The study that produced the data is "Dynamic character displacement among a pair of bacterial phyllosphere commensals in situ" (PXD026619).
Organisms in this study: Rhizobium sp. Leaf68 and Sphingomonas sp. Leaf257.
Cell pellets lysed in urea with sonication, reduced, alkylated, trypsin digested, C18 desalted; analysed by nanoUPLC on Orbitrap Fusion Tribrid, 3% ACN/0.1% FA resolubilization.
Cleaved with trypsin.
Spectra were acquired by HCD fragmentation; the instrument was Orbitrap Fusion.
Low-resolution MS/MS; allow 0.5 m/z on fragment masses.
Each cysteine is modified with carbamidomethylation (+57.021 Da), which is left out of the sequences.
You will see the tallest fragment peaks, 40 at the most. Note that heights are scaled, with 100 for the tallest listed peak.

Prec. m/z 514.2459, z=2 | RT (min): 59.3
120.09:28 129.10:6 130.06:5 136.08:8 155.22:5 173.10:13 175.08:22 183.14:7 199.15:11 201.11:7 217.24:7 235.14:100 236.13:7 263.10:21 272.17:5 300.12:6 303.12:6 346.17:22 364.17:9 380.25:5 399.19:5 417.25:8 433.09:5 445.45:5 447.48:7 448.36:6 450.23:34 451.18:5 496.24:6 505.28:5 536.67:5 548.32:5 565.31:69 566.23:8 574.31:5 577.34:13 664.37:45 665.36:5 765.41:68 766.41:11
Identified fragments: Imm-F 120.09 | y1+ 175.08 | a2+ 235.14 | b2+ 263.10 | y2+ 303.12 | b3-H2O+ 346.17 | b3+ 364.17 | y3+ 450.23 | y3+ M+1 451.18 | prec-H2O++ 505.28 | y4-NH3+ 548.32 | y4+ 565.31 | y4+ M+1 566.23 | y5+ 664.37 | y5+ M+1 665.36 | y6+ 765.41 | y6+ M+1 766.41
Best hit: DFTVDFQR
Est. probability: 0.99
Modified residues: none
Chemical formula: C46H66N12O15
Precursor mass error: +0.2 ppm
Explained intensity: 75%
Bonds covered: 6 of 7
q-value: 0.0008
Neutral mass: 1026.477 Da
Order not fixed by the main ion series: D1-F2